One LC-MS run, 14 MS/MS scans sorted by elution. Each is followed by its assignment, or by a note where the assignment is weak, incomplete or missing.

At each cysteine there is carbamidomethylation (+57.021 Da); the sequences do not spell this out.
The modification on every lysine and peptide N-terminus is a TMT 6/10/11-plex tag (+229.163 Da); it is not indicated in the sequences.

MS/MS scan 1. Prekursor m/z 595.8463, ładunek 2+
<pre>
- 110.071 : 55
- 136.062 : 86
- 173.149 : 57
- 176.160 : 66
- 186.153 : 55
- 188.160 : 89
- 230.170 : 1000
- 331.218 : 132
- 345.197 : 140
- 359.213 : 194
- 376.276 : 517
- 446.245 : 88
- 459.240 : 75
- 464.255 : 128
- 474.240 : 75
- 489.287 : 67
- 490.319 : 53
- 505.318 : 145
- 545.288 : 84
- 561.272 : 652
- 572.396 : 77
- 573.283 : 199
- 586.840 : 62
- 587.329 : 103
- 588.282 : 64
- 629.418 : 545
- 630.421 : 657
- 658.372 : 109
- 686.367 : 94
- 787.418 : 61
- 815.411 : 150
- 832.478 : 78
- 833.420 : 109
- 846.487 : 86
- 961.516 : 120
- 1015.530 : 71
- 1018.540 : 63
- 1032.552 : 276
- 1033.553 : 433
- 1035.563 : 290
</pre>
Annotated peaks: 230.170 [whole tag], 376.276 [y1], 490.319 [y2], 586.840 [p-18^2], 587.329 [b4], 815.411 [b6]
Assignment: NSVGNNK 40%

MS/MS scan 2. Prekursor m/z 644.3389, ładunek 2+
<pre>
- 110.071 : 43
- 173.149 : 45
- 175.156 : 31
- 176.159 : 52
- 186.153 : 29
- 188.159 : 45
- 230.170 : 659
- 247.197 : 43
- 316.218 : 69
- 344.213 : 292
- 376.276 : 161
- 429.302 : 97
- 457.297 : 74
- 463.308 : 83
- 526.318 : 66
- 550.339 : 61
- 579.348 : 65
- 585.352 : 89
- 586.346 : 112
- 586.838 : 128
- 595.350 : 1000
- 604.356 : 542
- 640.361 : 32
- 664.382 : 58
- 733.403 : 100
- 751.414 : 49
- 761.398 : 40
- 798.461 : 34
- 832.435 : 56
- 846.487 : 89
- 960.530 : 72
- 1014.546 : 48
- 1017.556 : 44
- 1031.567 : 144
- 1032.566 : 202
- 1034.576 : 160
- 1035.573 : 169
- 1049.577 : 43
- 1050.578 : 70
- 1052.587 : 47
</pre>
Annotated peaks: 230.170 [whole tag], 316.218 [a1], 344.213 [b1], 376.276 [y1], 429.302 [a2], 457.297 [b2], 463.308 [y2], 526.318 [b3-98], 550.339 [y3], 595.350 [p-98^2], 640.361 [b4-98], 664.382 [y4], 733.403 [y5-98], 846.487 [y6-98]
Assignment: NIS(+79.97)NSSK 35%

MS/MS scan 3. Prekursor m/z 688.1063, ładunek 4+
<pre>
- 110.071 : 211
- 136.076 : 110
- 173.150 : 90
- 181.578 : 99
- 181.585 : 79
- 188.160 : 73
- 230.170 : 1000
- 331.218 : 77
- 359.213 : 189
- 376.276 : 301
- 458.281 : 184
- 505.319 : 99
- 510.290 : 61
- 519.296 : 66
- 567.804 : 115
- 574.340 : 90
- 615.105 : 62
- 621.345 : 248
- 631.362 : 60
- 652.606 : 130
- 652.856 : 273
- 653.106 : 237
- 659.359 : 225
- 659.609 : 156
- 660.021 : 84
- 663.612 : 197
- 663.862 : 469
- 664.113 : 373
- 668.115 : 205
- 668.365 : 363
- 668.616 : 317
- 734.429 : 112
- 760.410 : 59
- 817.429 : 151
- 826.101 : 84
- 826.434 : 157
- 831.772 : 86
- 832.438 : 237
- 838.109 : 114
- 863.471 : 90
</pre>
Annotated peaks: 136.076 [immonium Y], 230.170 [whole tag], 331.218 [a1], 359.213 [b1], 376.276 [y1], 458.281 [b2], 505.319 [y2], 510.290 [b6^2], 574.340 [y3-98], 621.345 [b3], 663.612 [p-98^4], 663.862 [p-98^4 isotope], 664.113 [p-98^4 2nd isotope], 734.429 [b4], 863.471 [b5]
Assignment: EVYIERNNNKEETS(+79.97)EK 75%; alternatively EVYIERNNNKEET(+79.97)SEK 20%
These differ only in where the modification sits.

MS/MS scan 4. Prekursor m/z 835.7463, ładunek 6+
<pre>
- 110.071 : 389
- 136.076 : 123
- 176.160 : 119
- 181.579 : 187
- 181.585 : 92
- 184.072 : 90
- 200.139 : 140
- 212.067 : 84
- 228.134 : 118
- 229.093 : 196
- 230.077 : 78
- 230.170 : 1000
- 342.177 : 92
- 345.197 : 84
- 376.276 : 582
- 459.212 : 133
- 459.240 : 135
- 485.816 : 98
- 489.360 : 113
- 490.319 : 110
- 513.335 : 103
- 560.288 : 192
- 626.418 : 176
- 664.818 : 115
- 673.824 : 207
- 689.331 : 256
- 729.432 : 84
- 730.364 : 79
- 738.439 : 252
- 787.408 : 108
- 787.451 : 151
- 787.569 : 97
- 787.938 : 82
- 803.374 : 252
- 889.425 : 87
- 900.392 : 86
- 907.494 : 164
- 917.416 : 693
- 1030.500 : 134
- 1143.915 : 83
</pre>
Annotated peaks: 110.071 [immonium H], 136.076 [immonium Y], 200.139 [int. NI-28], 228.134 [int. NI], 229.093 [int. NN], 230.077 [int. DN], 230.170 [whole tag], 342.177 [int. NNI], 345.197 [b1], 376.276 [y1], 459.212 [int. EEIS], 459.240 [b2], 513.335 [y2], 560.288 [b3], 626.418 [y3], 689.331 [b4], 803.374 [b5], 889.425 [a6], 900.392 [b6-17], 917.416 [b6], 1030.500 [b7]
Assignment: DNTENNIINNIDDDNIHNNYTNEEISKKES(+79.97)DLHK 30%; alternatively DNTENNIINNIDDDNIHNNYTNEEIS(+79.97)KKESDLHK 25%; alternatively DNTENNIINNIDDDNIHNNYT(+79.97)NEEISKKESDLHK 15%; alternatively DNTENNIINNIDDDNIHNNY(+79.97)TNEEISKKESDLHK 15%
These differ only in where the modification sits.

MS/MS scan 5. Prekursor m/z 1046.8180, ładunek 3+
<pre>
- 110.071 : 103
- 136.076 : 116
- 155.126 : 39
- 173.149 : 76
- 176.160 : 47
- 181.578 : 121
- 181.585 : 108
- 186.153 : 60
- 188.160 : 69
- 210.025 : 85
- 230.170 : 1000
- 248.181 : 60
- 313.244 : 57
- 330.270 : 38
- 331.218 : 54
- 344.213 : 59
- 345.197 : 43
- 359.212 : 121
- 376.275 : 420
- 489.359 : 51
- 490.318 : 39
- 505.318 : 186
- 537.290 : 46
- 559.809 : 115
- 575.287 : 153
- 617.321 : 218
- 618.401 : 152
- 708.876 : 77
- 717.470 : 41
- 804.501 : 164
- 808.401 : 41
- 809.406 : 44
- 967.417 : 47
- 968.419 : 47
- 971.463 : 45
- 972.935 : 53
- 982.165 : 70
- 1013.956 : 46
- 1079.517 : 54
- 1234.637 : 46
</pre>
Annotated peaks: nothing assigned
Assignment: none found

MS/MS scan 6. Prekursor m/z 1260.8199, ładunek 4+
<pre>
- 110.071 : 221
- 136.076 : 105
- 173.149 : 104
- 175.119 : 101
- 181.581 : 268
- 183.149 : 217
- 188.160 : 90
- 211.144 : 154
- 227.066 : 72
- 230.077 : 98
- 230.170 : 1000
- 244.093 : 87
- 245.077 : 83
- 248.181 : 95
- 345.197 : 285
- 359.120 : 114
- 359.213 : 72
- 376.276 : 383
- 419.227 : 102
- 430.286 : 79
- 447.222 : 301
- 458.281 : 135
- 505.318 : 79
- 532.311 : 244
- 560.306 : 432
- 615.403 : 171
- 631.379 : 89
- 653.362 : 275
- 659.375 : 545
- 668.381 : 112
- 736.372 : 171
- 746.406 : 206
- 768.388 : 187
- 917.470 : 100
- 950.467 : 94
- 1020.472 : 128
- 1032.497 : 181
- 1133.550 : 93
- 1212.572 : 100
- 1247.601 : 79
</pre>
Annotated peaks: nothing assigned
Assignment: unidentified

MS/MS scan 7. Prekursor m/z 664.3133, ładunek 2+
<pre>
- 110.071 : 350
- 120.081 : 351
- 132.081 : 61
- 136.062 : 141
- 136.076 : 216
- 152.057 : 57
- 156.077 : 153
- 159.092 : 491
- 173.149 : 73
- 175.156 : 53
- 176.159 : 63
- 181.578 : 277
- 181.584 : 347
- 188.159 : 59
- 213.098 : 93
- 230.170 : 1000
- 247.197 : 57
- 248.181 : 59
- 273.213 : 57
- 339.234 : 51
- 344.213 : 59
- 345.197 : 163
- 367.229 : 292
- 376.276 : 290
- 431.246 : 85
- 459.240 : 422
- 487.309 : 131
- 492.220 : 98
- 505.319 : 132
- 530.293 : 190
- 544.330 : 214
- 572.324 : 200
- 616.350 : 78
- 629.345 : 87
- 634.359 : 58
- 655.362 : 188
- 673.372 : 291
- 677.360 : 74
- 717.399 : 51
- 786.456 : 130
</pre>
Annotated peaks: nothing assigned
Assignment: unknown

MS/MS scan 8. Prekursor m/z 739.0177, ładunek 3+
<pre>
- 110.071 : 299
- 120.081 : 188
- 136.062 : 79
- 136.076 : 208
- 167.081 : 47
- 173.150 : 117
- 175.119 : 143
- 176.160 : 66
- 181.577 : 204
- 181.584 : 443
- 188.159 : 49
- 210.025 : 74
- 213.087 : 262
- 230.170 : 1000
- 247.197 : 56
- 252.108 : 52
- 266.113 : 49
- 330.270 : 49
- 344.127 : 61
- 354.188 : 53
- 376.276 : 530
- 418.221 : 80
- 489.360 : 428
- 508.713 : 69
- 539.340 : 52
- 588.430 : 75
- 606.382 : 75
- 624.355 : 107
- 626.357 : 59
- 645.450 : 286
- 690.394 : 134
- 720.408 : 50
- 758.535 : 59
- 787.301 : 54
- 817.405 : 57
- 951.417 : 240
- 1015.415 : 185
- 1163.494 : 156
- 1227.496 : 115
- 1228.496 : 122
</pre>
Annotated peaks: nothing assigned
Assignment: no reliable match

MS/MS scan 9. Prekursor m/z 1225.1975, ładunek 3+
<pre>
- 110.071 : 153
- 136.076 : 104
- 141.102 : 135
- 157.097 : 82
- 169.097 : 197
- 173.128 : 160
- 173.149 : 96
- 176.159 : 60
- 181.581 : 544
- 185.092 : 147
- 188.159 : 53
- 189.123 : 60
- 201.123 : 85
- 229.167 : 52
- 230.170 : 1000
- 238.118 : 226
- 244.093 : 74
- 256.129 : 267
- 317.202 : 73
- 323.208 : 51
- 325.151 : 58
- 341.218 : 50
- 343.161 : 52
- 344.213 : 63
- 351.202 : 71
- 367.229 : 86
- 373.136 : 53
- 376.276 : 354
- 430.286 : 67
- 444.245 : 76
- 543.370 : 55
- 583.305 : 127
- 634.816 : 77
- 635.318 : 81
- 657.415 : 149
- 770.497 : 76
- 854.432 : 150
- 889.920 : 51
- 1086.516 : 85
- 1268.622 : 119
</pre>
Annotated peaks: nothing assigned
Assignment: no peptide assigned

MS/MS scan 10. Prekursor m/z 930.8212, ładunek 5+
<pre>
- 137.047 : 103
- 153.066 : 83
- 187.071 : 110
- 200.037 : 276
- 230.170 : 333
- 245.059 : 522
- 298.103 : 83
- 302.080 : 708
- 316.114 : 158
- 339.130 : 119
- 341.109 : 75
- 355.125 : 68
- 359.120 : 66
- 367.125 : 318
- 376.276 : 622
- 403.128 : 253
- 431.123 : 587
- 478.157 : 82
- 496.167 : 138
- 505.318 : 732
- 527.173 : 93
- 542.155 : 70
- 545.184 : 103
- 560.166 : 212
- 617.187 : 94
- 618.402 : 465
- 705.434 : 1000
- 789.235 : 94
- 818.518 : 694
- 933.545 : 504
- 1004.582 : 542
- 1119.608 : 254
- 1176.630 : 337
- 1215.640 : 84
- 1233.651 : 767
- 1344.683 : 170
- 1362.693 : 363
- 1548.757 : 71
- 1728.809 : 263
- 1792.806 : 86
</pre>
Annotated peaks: nothing assigned
Assignment: no confident match

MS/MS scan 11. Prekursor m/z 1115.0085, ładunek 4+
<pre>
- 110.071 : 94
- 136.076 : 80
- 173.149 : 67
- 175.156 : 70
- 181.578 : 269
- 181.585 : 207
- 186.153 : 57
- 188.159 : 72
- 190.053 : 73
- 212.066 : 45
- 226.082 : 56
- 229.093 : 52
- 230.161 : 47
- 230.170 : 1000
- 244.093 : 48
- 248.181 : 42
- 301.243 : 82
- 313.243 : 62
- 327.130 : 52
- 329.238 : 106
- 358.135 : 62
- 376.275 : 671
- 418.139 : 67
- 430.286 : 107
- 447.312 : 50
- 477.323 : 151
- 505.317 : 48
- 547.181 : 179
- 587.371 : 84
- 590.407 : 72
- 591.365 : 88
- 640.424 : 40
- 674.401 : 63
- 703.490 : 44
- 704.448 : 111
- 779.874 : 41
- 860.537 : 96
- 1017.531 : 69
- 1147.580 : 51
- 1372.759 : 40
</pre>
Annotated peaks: nothing assigned
Assignment: unknown

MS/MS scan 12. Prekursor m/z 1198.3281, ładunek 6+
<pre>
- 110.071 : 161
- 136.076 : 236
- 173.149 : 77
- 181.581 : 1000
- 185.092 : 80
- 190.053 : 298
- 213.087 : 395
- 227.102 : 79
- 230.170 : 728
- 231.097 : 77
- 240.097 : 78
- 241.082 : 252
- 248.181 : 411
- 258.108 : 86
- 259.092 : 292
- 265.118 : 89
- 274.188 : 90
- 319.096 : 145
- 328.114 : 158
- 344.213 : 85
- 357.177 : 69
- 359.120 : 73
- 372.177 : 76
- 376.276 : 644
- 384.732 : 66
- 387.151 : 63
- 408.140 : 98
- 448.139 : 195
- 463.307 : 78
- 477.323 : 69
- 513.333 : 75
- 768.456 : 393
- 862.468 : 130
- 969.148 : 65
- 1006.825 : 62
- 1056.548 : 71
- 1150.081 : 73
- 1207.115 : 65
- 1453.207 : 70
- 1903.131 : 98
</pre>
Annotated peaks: nothing assigned
Assignment: no peptide assigned

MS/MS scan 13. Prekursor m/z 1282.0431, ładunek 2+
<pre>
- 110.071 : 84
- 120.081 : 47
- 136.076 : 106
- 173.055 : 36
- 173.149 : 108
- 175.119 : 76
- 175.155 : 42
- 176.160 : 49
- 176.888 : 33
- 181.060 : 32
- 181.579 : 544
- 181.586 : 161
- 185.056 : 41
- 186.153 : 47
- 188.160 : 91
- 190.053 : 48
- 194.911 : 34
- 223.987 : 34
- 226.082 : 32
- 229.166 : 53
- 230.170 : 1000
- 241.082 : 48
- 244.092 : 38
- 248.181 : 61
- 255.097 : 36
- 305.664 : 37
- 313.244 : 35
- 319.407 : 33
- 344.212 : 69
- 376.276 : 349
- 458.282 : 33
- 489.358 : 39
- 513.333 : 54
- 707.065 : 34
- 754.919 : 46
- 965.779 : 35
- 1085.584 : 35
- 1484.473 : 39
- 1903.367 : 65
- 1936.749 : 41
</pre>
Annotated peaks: nothing assigned
Assignment: none found

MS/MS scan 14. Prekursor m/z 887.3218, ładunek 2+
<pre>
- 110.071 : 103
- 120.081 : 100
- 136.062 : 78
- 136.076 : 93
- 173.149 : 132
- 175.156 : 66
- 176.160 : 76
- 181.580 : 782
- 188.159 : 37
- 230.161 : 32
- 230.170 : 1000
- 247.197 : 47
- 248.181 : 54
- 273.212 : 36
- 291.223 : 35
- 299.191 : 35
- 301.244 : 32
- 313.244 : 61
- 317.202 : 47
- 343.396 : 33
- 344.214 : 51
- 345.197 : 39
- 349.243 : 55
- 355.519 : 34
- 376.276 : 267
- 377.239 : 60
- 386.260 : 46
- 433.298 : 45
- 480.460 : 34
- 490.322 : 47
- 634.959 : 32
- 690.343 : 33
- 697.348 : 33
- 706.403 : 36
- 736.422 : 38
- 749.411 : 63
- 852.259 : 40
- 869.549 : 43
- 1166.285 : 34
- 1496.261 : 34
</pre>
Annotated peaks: nothing assigned
Assignment: unassigned

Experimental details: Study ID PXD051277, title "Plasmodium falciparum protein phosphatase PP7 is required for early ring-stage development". In terms of species, the sample is from Plasmodium falciparum 3D7. Recorded for this sample: strain: 3D7 DiCre PP7-HA:loxP; material: schizonts (saponin-lysed parasite pellet); medium: RPMI 1640 with Albumax II in human erythrocytes; extract: SMOAC phosphopeptide enrichment, basic reversed-phase fractionation; tmt channels: vehicle (DMSO) vs rapamycin-induced PP7 disruption, 5 each; fraction: fraction 4. The digest was prepared with trypsin. Spectra were recorded on Orbitrap Eclipse using HCD fragmentation.